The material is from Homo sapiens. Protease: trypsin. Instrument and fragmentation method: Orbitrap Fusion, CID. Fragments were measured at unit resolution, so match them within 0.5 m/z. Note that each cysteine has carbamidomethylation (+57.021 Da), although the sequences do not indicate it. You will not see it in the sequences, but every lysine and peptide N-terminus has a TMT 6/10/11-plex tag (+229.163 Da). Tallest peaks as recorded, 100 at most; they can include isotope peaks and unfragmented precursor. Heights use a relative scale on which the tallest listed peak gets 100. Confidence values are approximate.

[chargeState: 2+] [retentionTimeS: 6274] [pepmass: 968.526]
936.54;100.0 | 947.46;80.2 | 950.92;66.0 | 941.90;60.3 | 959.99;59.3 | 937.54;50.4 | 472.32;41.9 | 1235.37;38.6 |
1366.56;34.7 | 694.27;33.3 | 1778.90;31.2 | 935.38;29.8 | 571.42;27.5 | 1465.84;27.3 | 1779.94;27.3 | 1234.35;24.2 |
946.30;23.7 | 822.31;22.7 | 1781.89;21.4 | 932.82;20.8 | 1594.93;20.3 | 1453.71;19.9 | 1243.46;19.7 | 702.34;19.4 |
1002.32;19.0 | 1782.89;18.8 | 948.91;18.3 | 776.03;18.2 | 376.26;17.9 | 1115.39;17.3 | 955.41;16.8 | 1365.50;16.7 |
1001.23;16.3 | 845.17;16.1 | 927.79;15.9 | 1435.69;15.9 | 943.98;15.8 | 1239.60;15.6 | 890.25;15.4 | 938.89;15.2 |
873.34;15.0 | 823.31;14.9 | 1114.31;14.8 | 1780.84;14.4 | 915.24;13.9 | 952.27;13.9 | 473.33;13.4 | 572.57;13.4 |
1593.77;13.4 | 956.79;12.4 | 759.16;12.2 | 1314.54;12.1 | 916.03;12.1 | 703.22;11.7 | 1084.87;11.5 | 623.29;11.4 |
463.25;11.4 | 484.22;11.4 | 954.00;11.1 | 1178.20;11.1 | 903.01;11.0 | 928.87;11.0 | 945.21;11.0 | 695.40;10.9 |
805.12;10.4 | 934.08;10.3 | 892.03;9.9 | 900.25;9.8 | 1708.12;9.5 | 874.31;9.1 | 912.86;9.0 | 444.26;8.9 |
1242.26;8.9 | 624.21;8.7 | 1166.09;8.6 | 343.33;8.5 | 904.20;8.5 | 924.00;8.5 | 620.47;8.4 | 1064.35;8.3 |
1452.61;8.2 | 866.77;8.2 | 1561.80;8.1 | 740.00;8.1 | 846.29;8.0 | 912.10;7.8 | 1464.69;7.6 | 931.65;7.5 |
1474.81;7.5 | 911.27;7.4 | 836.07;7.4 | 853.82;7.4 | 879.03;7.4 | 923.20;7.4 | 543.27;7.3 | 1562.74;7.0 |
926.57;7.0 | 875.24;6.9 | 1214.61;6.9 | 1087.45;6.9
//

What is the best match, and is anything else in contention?
LEVMGNQLQACSK, 99%

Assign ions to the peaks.
y1: 376.26
a2: 444.26
y2: 463.25
b2: 472.32
b2 13C: 473.33
a3: 543.27
b3: 571.42
b3 13C: 572.57
y3: 623.29
y4: 694.27
y4 13C: 695.40
b4: 702.34
b4 13C: 703.22
y5: 822.31
y5 13C: 823.31
b6: 873.34
b6 13C: 874.31
y6: 935.38
a9: 1214.61
y10: 1365.50
y11: 1464.69
y12: 1593.77